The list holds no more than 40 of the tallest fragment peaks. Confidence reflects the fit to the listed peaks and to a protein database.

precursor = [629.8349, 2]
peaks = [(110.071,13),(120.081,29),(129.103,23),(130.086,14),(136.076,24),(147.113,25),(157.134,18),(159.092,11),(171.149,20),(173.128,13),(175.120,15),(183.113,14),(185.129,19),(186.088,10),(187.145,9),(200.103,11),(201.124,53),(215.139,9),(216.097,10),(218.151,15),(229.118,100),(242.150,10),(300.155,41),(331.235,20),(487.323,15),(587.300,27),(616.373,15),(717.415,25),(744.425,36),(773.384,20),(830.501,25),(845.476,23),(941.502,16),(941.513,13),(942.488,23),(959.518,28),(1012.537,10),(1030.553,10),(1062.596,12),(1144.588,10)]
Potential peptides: {"(fo)-SIANTGAEGVLAK": "70%", "S(fo)IANTGAEGVLAK": "20%"}
The doubt is over which residue is modified.
Protein match: Thioredoxin peroxidase (SMACR_02880, A0A8S8ZX63); Neutral mass: 1257.655 Da
Identified fragments, taking the likeliest candidate: y1-H2O at 129.103; y1-NH3 at 130.086; y1 at 147.113; internal-IA-CO at 157.134; internal-IA at 185.129; internal-AN at 186.088; a2 at 201.124; internal-NT at 216.097; y2 at 218.151; b2 at 229.118; b3 at 300.155; y3 at 331.235; y5 at 487.323; y6 at 616.373; y8 at 744.425; y9 at 845.476; y10-H2O at 941.502; y10-NH3 at 942.488; y10 at 959.518; y11-H2O at 1012.537; y11 at 1030.553

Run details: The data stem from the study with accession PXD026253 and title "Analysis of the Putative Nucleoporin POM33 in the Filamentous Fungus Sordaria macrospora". The sample analysed here came from Sordaria macrospora. Conditions of this sample: material: mycelium; medium: biomalt maize medium (BMM), liquid; time: 3 days growth; extract: anti-TagRFP-T pulldown, in-gel tryptic digest. Protein cleavage by trypsin. The peptides were measured on Q Exactive HF. Peaks come from MaxQuant's processed lists, in which most multiply charged fragments are given as 1+.